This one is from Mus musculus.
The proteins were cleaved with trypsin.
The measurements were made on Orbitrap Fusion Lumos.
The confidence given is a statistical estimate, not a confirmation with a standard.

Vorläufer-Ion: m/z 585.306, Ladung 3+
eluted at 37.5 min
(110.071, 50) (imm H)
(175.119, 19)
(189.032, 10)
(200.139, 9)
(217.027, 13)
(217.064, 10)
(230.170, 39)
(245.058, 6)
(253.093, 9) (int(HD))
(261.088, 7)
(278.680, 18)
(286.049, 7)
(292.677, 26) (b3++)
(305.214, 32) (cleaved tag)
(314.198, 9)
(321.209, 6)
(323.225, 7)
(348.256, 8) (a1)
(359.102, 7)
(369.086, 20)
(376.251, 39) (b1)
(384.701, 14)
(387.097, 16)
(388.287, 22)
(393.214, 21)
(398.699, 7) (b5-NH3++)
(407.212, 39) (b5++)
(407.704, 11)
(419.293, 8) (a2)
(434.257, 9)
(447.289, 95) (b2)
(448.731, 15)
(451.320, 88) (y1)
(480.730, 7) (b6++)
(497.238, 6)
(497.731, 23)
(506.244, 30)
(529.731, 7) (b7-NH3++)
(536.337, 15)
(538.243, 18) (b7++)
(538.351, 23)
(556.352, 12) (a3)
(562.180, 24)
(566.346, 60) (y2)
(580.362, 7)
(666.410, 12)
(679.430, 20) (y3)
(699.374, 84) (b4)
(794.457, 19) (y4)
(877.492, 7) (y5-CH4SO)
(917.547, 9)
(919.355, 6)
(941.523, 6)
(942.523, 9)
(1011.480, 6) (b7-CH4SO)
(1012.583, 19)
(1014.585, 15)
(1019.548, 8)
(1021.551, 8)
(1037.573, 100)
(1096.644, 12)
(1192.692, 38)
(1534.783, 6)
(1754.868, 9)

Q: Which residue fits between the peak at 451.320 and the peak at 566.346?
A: For a gap of 115.026, the match is aspartate (D), with residue mass 115.027.

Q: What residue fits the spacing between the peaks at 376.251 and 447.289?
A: The match is alanine (A): gap 71.038, residue mass 71.037.

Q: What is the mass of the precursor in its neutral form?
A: From (m/z − 1.00728) × 3 we get 1752.896 Da.

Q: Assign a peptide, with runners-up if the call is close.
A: {"[+304.2071]-AAHDNM[+15.9949]DIDK[+304.2071]": 0.99}

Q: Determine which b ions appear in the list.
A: b1, b2, b3, b4, b5, b6 and b7.

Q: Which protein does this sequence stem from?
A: Charged multivesicular body protein 4b (Chmp4b, Q9D8B3), residues 118 to 127.